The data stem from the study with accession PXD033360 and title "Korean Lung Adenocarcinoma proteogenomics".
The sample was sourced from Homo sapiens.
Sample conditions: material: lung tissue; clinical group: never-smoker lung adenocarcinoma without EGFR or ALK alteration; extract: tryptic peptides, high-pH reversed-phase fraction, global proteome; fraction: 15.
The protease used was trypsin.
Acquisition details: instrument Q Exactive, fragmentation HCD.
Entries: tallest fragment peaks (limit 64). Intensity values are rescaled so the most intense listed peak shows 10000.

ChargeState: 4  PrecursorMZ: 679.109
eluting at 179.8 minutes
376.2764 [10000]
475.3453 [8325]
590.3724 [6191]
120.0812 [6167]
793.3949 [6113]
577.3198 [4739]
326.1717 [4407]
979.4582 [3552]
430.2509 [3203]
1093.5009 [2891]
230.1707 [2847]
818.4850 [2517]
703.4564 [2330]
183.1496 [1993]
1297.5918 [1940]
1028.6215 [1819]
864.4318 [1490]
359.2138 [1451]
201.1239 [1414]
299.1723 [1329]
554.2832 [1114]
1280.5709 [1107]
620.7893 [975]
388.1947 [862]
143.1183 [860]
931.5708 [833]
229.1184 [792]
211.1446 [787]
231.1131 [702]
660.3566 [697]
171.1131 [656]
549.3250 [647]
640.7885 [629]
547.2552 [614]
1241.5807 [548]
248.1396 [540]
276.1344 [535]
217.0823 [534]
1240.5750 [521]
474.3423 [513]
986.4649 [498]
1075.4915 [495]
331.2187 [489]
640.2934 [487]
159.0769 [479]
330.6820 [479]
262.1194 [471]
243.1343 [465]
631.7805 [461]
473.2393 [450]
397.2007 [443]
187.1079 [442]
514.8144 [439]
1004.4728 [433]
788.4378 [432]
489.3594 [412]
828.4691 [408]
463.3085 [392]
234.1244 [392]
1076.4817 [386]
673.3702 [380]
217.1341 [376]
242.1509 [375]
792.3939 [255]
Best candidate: [TMT6plex]-EAFTDADNFGIQFPLDLDVK[TMT6plex] (99%)
Share of listed intensity explained: 89% | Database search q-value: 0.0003 | Protein: Phospholipid scramblase 1 (PLSCR1, O15162) | Protein positions: 269-288 | Organism: Homo sapiens | Order not fixed by the main ion series: T4-D5, I11-F13
Labelled peaks: 120.08 imm. F, 143.12 GI-CO internal, 171.11 GI internal, 183.15 PL-CO internal, 201.12 LD-CO internal, 211.14 PL internal, 217.08 TD internal, 229.12 LD internal, 230.17 tag ion, 234.12 NF-CO internal, 242.15 IQ internal, 248.14 QF-CO internal, 262.12 NF internal, 276.13 QF internal, 299.17 GIQ internal, 326.17 PLD internal, 331.22 a1, 359.21 b1, 376.28 y1, 430.25 b2, 473.24 FPLD internal, 475.35 y2, 514.81 y7²⁺, 549.33 a3, 554.28 PLDLD internal, 577.32 b3, 590.37 y3, 660.36 b4-H2O, 703.46 y4, 793.39 b5, 818.49 y5, 864.43 b6, 931.57 y6, 979.46 b7, 1028.62 y7, 1075.49 b8-H2O, 1076.48 b8-NH3, 1093.50 b8, 1240.58 b9, 1241.58 b9+i, 1280.57 b10-NH3, 1297.59 b10